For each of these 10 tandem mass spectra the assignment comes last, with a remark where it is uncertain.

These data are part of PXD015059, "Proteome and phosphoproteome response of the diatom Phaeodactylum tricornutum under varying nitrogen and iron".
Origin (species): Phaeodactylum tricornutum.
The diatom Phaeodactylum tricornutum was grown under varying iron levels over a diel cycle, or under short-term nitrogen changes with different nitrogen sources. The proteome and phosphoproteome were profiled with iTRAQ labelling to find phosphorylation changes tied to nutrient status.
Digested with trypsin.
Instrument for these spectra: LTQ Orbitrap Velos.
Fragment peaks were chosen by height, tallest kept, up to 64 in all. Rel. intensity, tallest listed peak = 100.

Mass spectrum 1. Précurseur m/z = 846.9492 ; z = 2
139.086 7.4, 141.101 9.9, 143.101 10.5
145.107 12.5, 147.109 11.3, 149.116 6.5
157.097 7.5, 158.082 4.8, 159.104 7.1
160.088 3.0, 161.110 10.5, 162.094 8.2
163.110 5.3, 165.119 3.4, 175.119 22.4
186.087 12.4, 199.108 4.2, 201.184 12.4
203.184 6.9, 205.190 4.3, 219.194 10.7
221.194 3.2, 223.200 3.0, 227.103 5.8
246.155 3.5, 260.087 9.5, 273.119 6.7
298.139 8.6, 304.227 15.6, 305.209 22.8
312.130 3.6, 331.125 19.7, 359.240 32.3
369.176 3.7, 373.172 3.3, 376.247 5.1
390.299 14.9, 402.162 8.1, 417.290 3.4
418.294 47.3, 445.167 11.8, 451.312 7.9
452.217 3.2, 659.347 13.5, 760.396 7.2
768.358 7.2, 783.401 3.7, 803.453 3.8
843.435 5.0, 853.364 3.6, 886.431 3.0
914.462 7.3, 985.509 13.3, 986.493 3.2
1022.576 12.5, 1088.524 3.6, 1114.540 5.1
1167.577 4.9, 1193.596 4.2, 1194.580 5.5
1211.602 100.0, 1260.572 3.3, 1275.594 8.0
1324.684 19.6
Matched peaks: y1 +R = 175.119, y2 +A = 246.155, y3 +L = 359.240, y6 +NAD = 659.347, y7 +T = 760.396, y12 = 1275.594, b1 +[+304.2054]-I = 418.294, y8-CH4SO = 843.435, y10-CH4SO = 985.509, y12-CH4SO = 1211.602, a1 = 390.299, internal PQ[+0.9840]A = 298.139, internal PQ[+0.9840]AA = 369.176, internal TNAD = 402.162
Proposed peptides:
  [+304.2054]-IPQ[+0.9840]AAM[+15.9949]TNADLAR (confidence 0.80)
  [+304.2054]-IPQAAM[+15.9949]TNADLAR as its M+1 isotope (confidence 0.10)
Observed mass: 1691.884 Da

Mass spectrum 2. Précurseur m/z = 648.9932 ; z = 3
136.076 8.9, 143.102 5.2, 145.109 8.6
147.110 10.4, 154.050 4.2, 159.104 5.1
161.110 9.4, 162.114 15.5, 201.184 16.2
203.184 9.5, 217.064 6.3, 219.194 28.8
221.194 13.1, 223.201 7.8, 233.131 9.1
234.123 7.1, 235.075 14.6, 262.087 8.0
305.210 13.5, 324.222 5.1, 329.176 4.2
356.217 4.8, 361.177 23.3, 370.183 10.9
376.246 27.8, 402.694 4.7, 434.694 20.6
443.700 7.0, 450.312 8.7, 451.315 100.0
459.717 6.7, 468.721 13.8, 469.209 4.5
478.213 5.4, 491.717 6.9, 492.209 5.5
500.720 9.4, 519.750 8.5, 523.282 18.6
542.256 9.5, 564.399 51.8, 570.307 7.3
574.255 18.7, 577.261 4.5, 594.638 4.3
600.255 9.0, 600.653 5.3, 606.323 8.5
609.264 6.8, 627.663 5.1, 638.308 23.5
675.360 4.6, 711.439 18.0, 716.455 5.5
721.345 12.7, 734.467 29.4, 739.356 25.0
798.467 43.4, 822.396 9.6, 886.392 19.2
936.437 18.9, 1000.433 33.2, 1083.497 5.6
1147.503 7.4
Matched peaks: y1 +K[+304.2054] = 451.315, y2 +I = 564.399, y3 +M[+15.9949] = 711.439, y3++ = 356.217, y4 +S = 798.467, b1 +[+304.2054]-A = 376.246, b5 = 886.392, b6 +N = 1000.433, b7 +F = 1147.503, y3-CH4SO++ = 324.222, y4-CH4SO = 734.467, precursor-CH4SO+++ = 627.663, tag ion = 305.210
Proposed peptides:
  [+304.2054]-AM[+31.9898]DTMNFSM[+15.9949]IK[+304.2054] (confidence 0.55)
  [+304.2054]-AMDTM[+31.9898]NFSM[+15.9949]IK[+304.2054] (confidence 0.30)
Observed mass: 1943.958 Da

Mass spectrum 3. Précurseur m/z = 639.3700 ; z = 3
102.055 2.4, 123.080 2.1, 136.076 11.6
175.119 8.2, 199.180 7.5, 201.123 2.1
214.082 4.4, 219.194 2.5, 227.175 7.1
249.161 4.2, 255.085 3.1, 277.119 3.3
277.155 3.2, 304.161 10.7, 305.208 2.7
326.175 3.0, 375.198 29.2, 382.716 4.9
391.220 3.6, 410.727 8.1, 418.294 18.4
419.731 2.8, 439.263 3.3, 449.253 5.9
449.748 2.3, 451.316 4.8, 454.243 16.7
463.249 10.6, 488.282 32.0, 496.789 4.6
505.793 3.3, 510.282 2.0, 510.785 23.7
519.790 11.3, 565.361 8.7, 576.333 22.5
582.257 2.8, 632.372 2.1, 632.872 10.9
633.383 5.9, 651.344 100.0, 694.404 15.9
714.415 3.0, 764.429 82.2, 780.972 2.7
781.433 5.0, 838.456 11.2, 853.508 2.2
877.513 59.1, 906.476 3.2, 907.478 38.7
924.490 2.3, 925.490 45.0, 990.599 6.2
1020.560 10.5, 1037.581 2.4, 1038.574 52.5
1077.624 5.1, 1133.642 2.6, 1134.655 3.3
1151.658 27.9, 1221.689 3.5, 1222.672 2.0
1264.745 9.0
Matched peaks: y1 +R = 175.119, y2 +E = 304.161, y3 +A = 375.198, y4 +L = 488.282, y5 +Y = 651.344, y5++ = 326.175, y6 +L = 764.429, y6++ = 382.716, y7 +L = 877.513, y7++ = 439.263, y8 +I = 990.599, y9 +S = 1077.624, y10 +G = 1134.655, y11 +S = 1221.689, b1 +[+304.2054]-I = 418.294, b2 +F = 565.361, b3 +E = 694.404, b4 +S = 781.433, b5 +G = 838.456, b6 +S = 925.490, b7 +I = 1038.574, b8 +L = 1151.658, b9 +L = 1264.745, b6-H2O = 907.478, b7-H2O = 1020.560, b8-H2O = 1133.642, internal IL-CO = 199.180, internal SI = 201.123, internal IL = 227.175, internal LY-CO = 249.161, internal FE = 277.119, internal LY = 277.155, imm(E) = 102.055, imm(Y) = 136.076
Proposed peptides:
  [+304.2054]-IFESGSILLYLAER as its M+1 isotope (confidence 0.99)
Observed mass: 1915.088 Da (M+1 peak)

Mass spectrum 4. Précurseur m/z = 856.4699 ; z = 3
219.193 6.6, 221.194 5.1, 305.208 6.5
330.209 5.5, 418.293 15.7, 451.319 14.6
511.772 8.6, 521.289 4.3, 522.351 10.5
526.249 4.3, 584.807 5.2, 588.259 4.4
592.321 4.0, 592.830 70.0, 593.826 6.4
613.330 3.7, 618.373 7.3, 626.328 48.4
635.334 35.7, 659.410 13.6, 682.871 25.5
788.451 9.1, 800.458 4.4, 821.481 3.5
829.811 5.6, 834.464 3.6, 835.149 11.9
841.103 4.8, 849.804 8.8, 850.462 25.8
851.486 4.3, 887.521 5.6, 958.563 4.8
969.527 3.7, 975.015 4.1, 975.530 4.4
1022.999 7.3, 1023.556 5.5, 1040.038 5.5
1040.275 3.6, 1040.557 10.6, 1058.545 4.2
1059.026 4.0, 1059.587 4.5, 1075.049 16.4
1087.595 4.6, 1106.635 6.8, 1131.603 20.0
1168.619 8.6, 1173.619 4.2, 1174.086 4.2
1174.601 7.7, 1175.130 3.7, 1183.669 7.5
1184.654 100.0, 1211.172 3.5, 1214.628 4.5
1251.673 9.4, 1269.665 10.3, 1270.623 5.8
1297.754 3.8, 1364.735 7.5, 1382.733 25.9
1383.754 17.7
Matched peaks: y1 +K[+304.2054] = 451.319, y2 +A = 522.351, y3 +H = 659.410, y3++ = 330.209, y4 +E = 788.451, y5 +V = 887.521, y6 +A = 958.563, y7 +E = 1087.595, y8 +P = 1184.654, y8++ = 592.830, y9 +I = 1297.754, y15++ = 975.015, y17++ +AE = 1075.049, b1 +[+304.2054]-I = 418.293, b3 +AE = 618.373, b6 +SYT = 969.527, b7 +A = 1040.557, b8 +Q = 1168.619, b9 +T = 1269.665, b10 +I = 1382.733, b17++ = 1058.545, b9-H2O = 1251.673, b10-H2O = 1364.735, precursor-NH3+++ = 850.462, internal PEAVE = 526.249
Proposed peptides:
  [+304.2054]-IAESYTAQTIPEAVEHAK[+304.2054] as its M+1 isotope (confidence 0.99)
Observed mass: 2566.388 Da (M+1 peak)

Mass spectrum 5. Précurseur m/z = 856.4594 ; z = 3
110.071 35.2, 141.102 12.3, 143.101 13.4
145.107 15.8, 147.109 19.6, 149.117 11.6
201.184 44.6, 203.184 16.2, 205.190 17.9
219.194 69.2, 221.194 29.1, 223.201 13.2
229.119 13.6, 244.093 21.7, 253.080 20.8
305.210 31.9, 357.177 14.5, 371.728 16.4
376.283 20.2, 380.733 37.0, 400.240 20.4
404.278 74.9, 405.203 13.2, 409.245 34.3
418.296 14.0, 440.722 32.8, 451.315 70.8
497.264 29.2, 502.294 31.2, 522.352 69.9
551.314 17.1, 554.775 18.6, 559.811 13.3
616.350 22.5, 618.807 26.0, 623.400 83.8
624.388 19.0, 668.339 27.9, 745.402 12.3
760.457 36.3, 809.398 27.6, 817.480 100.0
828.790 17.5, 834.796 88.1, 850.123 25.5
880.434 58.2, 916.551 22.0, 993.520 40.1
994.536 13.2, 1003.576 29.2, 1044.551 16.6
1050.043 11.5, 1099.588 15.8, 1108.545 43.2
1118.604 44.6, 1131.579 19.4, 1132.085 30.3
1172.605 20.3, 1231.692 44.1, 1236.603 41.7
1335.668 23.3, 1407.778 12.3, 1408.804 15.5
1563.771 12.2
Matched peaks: y1 +K[+304.2054] = 451.315, y2 +A = 522.352, y3 +T = 623.400, y4 +H = 760.457, y4++ = 380.733, y5 +G = 817.480, y5++ = 409.245, y6 +V = 916.551, y7 +S = 1003.576, y7++ = 502.294, y8 +D = 1118.604, y8++ = 559.811, y9 +L = 1231.692, y9++ = 616.350, b1 +[+304.2054]-V = 404.278, b2 +M[+15.9949] = 551.314, b4 +EE = 809.398, b5 +A = 880.434, b6 +L = 993.520, b7 +D = 1108.545, b8 +Q = 1236.603, b9 +V = 1335.668, b11 +LD = 1563.771, y4-H2O++ = 371.728, y5-H2O++ = 400.240, b4-CH4SO = 745.402, b7-CH4SO = 1044.551, b8-CH4SO = 1172.605, a1 = 376.283, precursor-H2O+++ = 850.123, internal LD = 229.119, internal DQ = 244.093, internal LDQ = 357.177, imm(H) = 110.071, tag ion = 305.210
Proposed peptides:
  [+304.2054]-VM[+15.9949]EEALDQVLDSVGHTAK[+304.2054] as its M+1 isotope (confidence 0.99)
Observed mass: 2566.356 Da (M+1 peak)

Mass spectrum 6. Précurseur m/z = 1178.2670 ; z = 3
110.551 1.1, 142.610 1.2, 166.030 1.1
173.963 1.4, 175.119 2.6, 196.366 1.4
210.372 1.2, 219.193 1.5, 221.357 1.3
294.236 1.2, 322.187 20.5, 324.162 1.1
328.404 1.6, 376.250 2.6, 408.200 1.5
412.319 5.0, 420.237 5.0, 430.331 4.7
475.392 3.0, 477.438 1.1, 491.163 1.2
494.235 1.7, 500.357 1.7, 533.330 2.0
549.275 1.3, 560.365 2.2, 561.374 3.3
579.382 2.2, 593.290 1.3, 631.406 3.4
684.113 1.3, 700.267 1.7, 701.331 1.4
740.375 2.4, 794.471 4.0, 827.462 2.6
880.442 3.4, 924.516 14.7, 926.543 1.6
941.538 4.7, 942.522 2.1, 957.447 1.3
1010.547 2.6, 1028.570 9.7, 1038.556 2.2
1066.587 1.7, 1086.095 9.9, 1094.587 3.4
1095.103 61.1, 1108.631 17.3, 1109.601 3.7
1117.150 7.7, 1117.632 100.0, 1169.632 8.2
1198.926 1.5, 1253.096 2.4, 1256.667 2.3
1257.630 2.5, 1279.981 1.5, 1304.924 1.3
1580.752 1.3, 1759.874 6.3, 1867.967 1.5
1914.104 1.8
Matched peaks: y1 +R = 175.119, y4 +LVL = 500.357, y7 +PDD = 827.462, y8 +P = 924.516, y9 +N = 1038.556, y10 +A = 1109.601, y11 +F = 1256.667, b1 +[+304.2054]-A = 376.250, b3 +LA = 560.365, b4 +A = 631.406, b5 +Y = 794.471, b6 +F = 941.538, b7 +S = 1028.570
Proposed peptides:
  [+304.2054]-ALAAYFSPPEGGDFGTLNYFANPPDDLVLR as its M+1 isotope (confidence 0.70)
  [+304.2054]-ALAAYFSPPEGGDFGTLN[+0.9840]YFANPPDDLVLR (confidence 0.20)
Observed mass: 3531.779 Da (M+1 peak)

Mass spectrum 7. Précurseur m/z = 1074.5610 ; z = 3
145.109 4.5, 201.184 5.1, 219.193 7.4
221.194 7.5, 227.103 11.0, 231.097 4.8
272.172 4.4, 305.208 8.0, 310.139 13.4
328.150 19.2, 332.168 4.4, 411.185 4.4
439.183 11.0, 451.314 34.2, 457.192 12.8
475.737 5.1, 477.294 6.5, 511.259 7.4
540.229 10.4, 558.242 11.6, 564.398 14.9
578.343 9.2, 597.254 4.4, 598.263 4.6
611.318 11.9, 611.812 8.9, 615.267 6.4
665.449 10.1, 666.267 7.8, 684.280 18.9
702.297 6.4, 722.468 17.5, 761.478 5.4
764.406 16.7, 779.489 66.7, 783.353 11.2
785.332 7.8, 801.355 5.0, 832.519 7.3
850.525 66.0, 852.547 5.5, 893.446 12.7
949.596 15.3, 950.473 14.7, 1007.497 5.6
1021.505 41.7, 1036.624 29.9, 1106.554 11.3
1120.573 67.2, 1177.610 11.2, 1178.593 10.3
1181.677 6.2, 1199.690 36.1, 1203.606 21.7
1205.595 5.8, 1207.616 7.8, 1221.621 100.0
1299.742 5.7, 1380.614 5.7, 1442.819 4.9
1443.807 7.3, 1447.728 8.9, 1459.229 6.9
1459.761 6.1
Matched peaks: y1 +K[+304.2054] = 451.314, y2 +I = 564.398, y3 +T = 665.449, y4 +G = 722.468, y5 +G = 779.489, y6 +A = 850.525, y7 +V = 949.596, y8 +S = 1036.624, y9 +Y = 1199.690, y12 +GSV = 1442.819, b2 +[+304.2054]-TA = 477.294, b3 +T = 578.343, b5 +AD = 764.406, b6 +E = 893.446, b7 +G = 950.473, b8 +A = 1021.505, b9 +V = 1120.573, b10 +T = 1221.621, b12 +PE = 1447.728, y5-H2O = 761.478, y6-H2O = 832.519, y9-H2O = 1181.677, b10-H2O = 1203.606, internal PE = 227.103, internal ET = 231.097, internal TPE-H2O = 310.139, internal TPE = 328.150, internal PETE = 457.192, internal PETET = 558.242
Proposed peptides:
  [+304.2054]-TATADEGAVTPETETGSVYSVAGGTIK[+304.2054] as its M+1 isotope (confidence 0.99)
Observed mass: 3220.661 Da (M+1 peak)

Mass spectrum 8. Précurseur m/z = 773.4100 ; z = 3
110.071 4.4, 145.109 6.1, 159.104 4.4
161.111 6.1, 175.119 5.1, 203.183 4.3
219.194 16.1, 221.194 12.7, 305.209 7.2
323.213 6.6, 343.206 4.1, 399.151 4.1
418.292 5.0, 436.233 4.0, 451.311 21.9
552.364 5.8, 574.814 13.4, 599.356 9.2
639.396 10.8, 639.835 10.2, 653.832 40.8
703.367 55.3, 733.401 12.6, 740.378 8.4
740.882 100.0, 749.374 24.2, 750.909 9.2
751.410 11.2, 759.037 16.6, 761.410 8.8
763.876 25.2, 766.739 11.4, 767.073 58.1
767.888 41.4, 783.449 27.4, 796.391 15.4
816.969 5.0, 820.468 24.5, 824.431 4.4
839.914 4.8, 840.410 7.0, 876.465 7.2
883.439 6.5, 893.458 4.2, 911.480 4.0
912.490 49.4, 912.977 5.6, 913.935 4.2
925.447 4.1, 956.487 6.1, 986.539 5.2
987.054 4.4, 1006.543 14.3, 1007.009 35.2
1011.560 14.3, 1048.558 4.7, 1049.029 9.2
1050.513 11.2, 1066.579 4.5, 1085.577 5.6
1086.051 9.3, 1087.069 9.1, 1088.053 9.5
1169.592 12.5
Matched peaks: y1 +K[+304.2054] = 451.311, y2 +T = 552.364, y3 +S = 639.396, y5 +GS = 783.449, y6 +E = 912.490, y7 +V = 1011.560, y8++ +H = 574.814, y11++ +FSD = 749.374, y14++ +IVD = 912.977, y15++ +S = 956.487, b5 = 820.468, b8 +FSD = 1169.592, b9++ +H = 653.832, b10++ +V = 703.367, b11++ +E = 767.888, b12++ +G = 796.391, b13++ +S = 839.914, b14++ +S = 883.439, y11-H2O++ = 740.378, precursor-H2O+++ = 767.073, imm(H) = 110.071, tag ion = 305.209, y11-H2O++ M+1 = 740.882, b13++ M+1 = 840.410
Proposed peptides:
  [+304.2054]-TSIVDFSDHVEGSSTK[+304.2054] as its M+1 isotope (confidence 0.99)
Observed mass: 2317.208 Da (M+1 peak)

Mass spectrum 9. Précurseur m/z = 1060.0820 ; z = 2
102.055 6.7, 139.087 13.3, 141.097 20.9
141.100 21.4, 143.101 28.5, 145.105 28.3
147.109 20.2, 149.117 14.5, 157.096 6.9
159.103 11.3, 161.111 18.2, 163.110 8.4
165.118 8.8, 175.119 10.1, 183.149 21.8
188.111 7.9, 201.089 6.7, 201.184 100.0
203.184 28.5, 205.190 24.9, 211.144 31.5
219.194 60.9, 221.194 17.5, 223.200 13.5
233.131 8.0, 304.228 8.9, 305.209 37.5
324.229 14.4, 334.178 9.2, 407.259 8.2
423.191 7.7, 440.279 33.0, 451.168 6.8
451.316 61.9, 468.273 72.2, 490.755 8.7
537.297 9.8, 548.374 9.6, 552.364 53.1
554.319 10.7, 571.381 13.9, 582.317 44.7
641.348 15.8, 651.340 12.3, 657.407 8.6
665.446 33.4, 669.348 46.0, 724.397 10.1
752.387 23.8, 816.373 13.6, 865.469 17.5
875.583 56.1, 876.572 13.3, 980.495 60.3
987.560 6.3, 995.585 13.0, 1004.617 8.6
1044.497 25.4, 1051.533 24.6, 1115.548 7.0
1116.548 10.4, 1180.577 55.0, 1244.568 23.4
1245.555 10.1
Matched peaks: y1 +K[+304.2054] = 451.316, y2 +T = 552.364, y3 +L = 665.446, y5 +PL = 875.583, y6 +Q[+0.9840] = 1004.617, b1 +[+304.2054]-Y = 468.273, b2 +N = 582.317, b3 +S = 669.348, b6 +M[+15.9949]LD = 1044.497, b8 +AQ[+0.9840] = 1244.568, b3-H2O = 651.340, b4-CH4SO = 752.387, b5-CH4SO = 865.469, b6-CH4SO = 980.495, b7-CH4SO = 1051.533, b8-CH4SO = 1180.577, a1 = 440.279, a2 = 554.319, a3 = 641.348, internal PLL = 324.229, tag ion = 305.209
Proposed peptides:
  [+304.2054]-YNSM[+15.9949]LDAQ[+0.9840]PLLTK[+304.2054] (confidence 0.90)
Precursor mass error: +0.1 ppm; Observed mass: 2118.149 Da

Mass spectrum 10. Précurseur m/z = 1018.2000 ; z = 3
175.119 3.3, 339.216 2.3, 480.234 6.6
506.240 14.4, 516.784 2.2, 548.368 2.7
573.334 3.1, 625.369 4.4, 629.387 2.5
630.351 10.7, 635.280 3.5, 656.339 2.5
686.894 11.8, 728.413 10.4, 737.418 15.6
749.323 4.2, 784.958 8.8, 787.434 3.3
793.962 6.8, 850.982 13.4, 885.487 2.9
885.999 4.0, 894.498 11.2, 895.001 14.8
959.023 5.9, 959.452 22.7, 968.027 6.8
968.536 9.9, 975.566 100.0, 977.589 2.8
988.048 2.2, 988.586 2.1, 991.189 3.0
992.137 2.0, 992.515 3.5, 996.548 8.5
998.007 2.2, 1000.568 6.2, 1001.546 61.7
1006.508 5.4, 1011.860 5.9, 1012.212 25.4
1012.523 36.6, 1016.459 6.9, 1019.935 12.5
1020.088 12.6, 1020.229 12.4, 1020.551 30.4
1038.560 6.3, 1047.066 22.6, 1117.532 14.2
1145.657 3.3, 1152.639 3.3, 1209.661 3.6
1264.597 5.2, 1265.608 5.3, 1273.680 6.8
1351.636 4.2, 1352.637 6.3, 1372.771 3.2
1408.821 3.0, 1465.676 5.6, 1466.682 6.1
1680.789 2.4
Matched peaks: y1 +R = 175.119, y4 +PSM[+15.9949] = 506.240, y5 +E = 635.280, y6 +N = 749.323, y8 +PL = 959.452, y8++ = 480.234, y10 +GT = 1117.532, y11 +F = 1264.597, y12 +S = 1351.636, y13 +N = 1465.676, b7++ = 516.784, b8 +I = 1145.657, b8++ = 573.334, b9++ +N = 630.351, b10 +I = 1372.771, b10++ = 686.894, b11++ +T = 737.418, b12++ +L = 793.962, b13++ +N = 850.982, b14++ +S = 894.498, b15++ +F = 968.027, b16++ +G = 996.548, b17++ +T = 1047.066, b21++ = 1273.680, b11-H2O++ = 728.413, b12-H2O++ = 784.958, b14-H2O++ = 885.487, b15-H2O++ = 959.023, b17-NH3++ = 1038.560, precursor-H2O+++ = 1011.860, b14++ M+1 = 895.001, b15++ M+1 = 968.536, y11 M+1 = 1265.608, y12 M+1 = 1352.637, y13 M+1 = 1466.682
Proposed peptides:
  [+304.2054]-VRADTNAINITLNSFGTPLNEPSM[+15.9949]R as its M+1 isotope (confidence 0.95)
Observed mass: 3051.578 Da (M+1 peak)